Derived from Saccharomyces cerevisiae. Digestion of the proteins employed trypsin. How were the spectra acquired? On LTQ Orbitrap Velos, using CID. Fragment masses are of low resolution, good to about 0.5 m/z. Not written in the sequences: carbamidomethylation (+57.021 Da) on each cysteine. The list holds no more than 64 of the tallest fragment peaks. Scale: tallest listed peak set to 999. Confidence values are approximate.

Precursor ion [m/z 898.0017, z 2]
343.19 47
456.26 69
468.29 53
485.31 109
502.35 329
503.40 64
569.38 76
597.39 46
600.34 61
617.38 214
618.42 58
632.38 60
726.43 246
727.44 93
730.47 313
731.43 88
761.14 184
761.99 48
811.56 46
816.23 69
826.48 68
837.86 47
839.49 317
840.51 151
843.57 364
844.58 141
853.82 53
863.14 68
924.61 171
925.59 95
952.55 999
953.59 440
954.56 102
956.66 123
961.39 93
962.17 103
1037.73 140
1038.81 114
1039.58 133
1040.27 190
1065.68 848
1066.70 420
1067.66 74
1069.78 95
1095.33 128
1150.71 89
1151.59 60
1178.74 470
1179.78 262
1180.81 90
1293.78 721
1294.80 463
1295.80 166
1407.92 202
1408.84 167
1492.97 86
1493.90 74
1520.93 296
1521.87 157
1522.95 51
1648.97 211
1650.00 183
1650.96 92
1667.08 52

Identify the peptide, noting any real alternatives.
  [-17.0265]-QLSREELIILDNLQK, probability 0.99

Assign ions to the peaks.
502.35 (y4), 617.38 (y5), 730.47 (y6), 843.57 (y7), 956.66 (y8), 1069.78 (y9), 468.29 (b4), 597.39 (b5), 726.43 (b6), 839.49 (b7), 952.55 (b8), 1065.68 (b9), 1178.74 (b10), 1293.78 (b11), 1407.92 (b12), 1520.93 (b13), 761.14 (b13++), 1648.97 (b14), 485.31 (y4-NH3), 600.34 (y5-NH3), 826.48 (y7-NH3), 1667.08 (y14-NH3), 569.38 (a5), 811.56 (a7), 924.61 (a8), 1150.71 (a10), 503.40 (y4 M+1), 618.42 (y5 M+1), 727.44 (b6 M+1), 731.43 (y6 M+1), 840.51 (b7 M+1), 844.58 (y7 M+1), 953.59 (b8 M+1), 1066.70 (b9 M+1), 1179.78 (b10 M+1), 1294.80 (b11 M+1), 1408.84 (b12 M+1), 1521.87 (b13 M+1), 1650.00 (b14 M+1)

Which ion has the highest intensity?
mz=952.55; ion=b8; description=the first 8 residues (QLSREELI), charge 1+

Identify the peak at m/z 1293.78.
Peak m/z 1293.78 -> b11: the first 11 residues (QLSREELIILD), charge 1+.

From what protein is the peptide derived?
t-SNARE affecting a late Golgi compartment protein 2 (TLG2, Q08144), residues 149 to 163.